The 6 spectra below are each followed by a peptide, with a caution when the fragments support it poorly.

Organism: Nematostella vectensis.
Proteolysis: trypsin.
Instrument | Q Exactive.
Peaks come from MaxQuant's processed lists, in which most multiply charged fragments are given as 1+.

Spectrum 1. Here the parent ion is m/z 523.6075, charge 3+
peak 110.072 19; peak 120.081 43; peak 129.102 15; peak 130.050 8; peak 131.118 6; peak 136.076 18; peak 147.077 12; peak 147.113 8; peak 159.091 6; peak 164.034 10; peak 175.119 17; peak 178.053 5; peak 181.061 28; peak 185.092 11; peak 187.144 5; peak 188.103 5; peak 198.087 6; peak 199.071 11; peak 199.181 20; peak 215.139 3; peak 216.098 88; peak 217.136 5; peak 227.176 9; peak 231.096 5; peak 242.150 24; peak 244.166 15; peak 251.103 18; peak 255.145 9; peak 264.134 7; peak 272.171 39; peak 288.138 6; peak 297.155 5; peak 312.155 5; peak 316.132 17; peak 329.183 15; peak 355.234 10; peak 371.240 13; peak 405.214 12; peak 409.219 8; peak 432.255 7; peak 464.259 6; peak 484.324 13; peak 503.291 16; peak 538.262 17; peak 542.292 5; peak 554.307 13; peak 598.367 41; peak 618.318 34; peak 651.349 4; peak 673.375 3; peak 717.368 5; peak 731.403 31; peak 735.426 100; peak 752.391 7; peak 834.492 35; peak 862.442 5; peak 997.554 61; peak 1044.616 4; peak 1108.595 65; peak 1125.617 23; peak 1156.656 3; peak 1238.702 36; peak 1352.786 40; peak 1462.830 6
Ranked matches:
#1 QVSQVFQTIEFSR (prob. 80%)
#2 QSVQVFQTIEFSR (prob. 20%)
Peak identities, assuming the first:
* 120.081 = imm. F
* 538.262 = y_4
* 175.119 = y_1
* 409.219 = y_3
* 752.391 = y_6
* 862.442 = y_7-H2O
* 297.155 = b_3-H2O
* 542.292 = b_5
* 651.349 = y_5

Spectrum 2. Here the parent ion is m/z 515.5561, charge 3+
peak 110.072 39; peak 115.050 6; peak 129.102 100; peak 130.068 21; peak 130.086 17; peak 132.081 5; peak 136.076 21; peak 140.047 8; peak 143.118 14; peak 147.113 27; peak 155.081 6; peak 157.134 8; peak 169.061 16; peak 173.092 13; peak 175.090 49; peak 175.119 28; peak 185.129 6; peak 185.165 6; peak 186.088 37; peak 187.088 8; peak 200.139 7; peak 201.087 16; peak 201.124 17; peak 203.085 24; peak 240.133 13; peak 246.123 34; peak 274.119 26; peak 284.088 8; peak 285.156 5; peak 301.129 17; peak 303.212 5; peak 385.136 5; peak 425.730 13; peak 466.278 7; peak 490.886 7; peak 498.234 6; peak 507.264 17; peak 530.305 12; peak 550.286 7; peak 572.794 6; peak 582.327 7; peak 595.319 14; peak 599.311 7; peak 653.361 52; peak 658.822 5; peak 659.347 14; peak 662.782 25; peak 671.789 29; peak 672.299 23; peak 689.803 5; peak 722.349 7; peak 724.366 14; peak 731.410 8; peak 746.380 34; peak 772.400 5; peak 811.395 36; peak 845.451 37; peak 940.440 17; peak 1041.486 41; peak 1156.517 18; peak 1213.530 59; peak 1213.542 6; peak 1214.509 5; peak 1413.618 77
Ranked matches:
#1 MAEGDTESEEYRK (prob. 99%)
Chemical formula: C62H97N17O27S; Calculated monoisotopic mass: 1543.6461 Da; From protein: ubiquitinyl hydrolase 1 (NEMVEDRAFT_v1g34645, A7RMD5); Species: Nematostella vectensis; Residues the ladder does not order: none
Peak identities:
* 129.102 = y_1-H2O
* 1413.618 = y_12
* 1213.530 = y_10
* 175.090 = a_2
* 1041.486 = y_8
* 811.395 = y_6
* 671.789 = y_11 2+
* 147.113 = y_1
* 662.782 = y_11-H2O 2+
* 203.085 = b_2
* 136.076 = imm. Y
* 1156.517 = y_9
* 940.440 = y_7
* 130.086 = y_1-NH3
* 724.366 = y_5
* 595.319 = y_4
* 466.278 = y_3
* 303.212 = y_2

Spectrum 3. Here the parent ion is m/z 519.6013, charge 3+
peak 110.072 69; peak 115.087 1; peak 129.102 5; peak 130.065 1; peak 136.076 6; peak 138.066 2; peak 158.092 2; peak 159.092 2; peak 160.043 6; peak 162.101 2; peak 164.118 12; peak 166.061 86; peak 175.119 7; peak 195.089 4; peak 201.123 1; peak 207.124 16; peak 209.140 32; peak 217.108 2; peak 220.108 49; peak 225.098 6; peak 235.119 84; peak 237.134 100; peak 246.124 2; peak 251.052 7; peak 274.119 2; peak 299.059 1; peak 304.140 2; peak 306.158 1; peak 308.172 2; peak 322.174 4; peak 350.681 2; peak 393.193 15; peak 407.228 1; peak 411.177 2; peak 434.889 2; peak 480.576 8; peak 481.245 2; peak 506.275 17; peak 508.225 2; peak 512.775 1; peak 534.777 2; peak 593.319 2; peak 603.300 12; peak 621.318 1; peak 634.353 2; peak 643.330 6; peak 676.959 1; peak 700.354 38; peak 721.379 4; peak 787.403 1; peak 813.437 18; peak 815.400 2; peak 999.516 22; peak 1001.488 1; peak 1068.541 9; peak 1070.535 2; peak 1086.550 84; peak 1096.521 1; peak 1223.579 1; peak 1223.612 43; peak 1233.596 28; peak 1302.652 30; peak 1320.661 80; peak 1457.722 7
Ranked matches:
#1 VHPHSWLGHISMR (prob. 99%)
Chemical formula: C70H105N23O16S; Calculated monoisotopic mass: 1555.7830 Da; From protein: Uncharacterized protein (NEMVEDRAFT_v1g247592, A7SV43); Species: Nematostella vectensis; Residues the ladder does not order: none
Peak identities:
* 237.134 = b_2
* 1086.550 = y_9
* 235.119 = int. HP
* 1320.661 = y_11
* 110.072 = imm. H
* 1223.612 = y_10
* 700.354 = y_6
* 209.140 = a_2
* 1302.652 = y_11-H2O
* 999.516 = y_8
* 813.437 = y_7
* 506.275 = y_4
* 207.124 = int. HP-CO
* 393.193 = y_3
* 603.300 = y_10-H2O 2+
* 1068.541 = y_9-H2O
* 1457.722 = y_12
* 175.119 = y_1
* 643.330 = y_5
* 225.098 = int. HS
* 322.174 = y_5 2+
* 195.089 = int. GH
* 350.681 = y_6 2+
* 274.119 = int. SW
* 534.777 = y_9-H2O 2+
* 308.172 = int. LGH
* 159.092 = imm. W
* 158.092 = y_1-NH3
* 246.124 = int. SW-CO
* 411.177 = int. HSW
* 306.158 = y_2
* 621.318 = int. PHSWL
* 407.228 = y_7 2+
* 201.123 = int. IS

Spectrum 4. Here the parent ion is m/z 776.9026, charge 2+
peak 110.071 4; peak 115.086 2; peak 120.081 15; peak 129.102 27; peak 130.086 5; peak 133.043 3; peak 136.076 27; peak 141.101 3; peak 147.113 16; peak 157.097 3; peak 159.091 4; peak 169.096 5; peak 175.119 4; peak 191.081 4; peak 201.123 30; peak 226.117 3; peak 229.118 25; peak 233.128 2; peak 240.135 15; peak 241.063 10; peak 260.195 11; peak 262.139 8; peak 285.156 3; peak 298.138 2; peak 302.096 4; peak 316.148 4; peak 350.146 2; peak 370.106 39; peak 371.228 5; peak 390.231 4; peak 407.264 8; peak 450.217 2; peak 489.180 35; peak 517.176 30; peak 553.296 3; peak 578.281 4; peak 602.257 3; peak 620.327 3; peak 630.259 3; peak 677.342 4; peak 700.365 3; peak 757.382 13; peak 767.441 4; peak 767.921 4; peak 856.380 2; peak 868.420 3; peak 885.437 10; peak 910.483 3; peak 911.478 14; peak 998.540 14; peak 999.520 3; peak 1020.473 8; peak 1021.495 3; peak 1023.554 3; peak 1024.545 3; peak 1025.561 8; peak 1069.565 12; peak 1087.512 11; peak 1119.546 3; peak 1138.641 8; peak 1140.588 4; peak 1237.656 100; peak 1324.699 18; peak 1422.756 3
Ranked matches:
#1 DLSPAALQGFYKDK (prob. 99%)
Chemical formula: C71H109N17O22; Calculated monoisotopic mass: 1551.7933 Da; From protein: Protein disulfide-isomerase (NEMVEDRAFT_v1g193399, A7STM8); Species: Nematostella vectensis; Residues the ladder does not order: D1-L2
Peak identities:
* 1237.656 = y_11
* 201.123 = a_2
* 136.076 = imm. Y
* 129.102 = y_1-H2O
* 229.118 = b_2
* 1324.699 = y_12
* 147.113 = y_1
* 240.135 = int. PAA
* 120.081 = imm. F
* 998.540 = y_8
* 757.382 = y_6
* 1069.565 = y_9
* 885.437 = y_7
* 262.139 = y_2
* 169.096 = int. PA
* 130.086 = y_1-NH3
* 1140.588 = y_10
* 316.148 = b_3
* 390.231 = y_3
* 553.296 = y_4
* 868.420 = y_7-NH3
* 141.101 = int. PA-CO
* 700.365 = y_5
* 298.138 = b_3-H2O

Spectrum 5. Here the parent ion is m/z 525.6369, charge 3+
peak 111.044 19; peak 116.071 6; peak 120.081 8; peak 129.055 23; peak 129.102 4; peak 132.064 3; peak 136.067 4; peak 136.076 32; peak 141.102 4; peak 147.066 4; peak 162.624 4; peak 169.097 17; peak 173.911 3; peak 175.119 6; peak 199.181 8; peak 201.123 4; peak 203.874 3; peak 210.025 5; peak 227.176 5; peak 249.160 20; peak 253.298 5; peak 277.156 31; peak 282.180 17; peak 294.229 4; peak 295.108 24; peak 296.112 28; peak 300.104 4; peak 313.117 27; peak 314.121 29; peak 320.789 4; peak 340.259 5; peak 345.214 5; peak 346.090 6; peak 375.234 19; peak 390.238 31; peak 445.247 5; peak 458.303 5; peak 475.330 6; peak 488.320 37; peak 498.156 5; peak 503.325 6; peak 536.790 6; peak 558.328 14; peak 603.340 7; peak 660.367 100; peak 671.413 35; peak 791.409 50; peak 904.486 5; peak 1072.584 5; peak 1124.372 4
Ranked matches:
#1 YLLLPALMGDLSIR (prob. 99%)
Chemical formula: C73H123N17O19S; Calculated monoisotopic mass: 1573.8902 Da; From protein: Immunoglobulin-binding protein 1 (NEMVEDRAFT_v1g238312, A7RHJ2); Species: Nematostella vectensis; Residues the ladder does not order: Y1-L2, P5-A6, S12-I13
Peak identities:
* 660.367 = y_6
* 791.409 = y_7
* 488.320 = y_4
* 671.413 = b_6
* 136.076 = imm. Y
* 390.238 = b_3
* 277.156 = b_2
* 249.160 = a_2
* 375.234 = y_3
* 169.097 = int. PA
* 282.180 = int. LPA
* 199.181 = int. LL-CO
* 603.340 = y_5
* 175.119 = y_1
* 536.790 = y_10 2+
* 503.325 = b_4
* 475.330 = a_4
* 1072.584 = y_10
* 227.176 = int. LL
* 340.259 = int. LLL
* 904.486 = y_8
* 141.102 = int. PA-CO
* 201.123 = int. LS

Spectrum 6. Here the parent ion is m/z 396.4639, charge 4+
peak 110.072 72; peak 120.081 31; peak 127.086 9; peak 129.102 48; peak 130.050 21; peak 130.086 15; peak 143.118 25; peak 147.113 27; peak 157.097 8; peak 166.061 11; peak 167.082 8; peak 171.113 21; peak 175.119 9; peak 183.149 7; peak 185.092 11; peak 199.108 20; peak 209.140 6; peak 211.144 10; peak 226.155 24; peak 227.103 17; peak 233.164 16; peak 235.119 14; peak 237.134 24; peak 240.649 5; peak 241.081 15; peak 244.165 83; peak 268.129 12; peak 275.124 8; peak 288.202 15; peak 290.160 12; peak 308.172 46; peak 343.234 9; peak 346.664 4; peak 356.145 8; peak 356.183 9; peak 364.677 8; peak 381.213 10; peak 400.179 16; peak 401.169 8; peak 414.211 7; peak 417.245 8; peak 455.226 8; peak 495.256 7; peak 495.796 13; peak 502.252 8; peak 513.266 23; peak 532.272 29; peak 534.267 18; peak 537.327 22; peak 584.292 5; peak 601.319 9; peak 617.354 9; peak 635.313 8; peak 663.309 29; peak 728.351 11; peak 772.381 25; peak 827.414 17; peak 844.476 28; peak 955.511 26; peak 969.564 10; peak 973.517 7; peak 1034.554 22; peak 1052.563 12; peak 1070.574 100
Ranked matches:
#1 IPSTNPEVQHHVPK (prob. 99%)
Chemical formula: C70H111N21O21; Calculated monoisotopic mass: 1581.8263 Da; Residues the ladder does not order: I1-P2, S3-N5, V8-Q9
Peak identities:
* 1070.574 = y_9
* 244.165 = y_2
* 110.072 = imm. H
* 129.102 = y_1-H2O
* 844.476 = y_7
* 147.113 = y_1
* 955.511 = y_8-H2O
* 226.155 = y_2-H2O
* 513.266 = b_5
* 400.179 = int. PSTN
* 130.086 = y_1-NH3
* 1052.563 = y_9-H2O
* 728.351 = int. PEVQHH
* 211.144 = b_2
* 381.213 = b_4-H2O
* 617.354 = y_5
* 343.234 = y_3
* 502.252 = int. VQHH
* 973.517 = y_8
* 495.256 = b_5-H2O
* 414.211 = b_11 3+
* 183.149 = a_2
* 584.292 = y_10-NH3 2+
* 240.649 = y_4 2+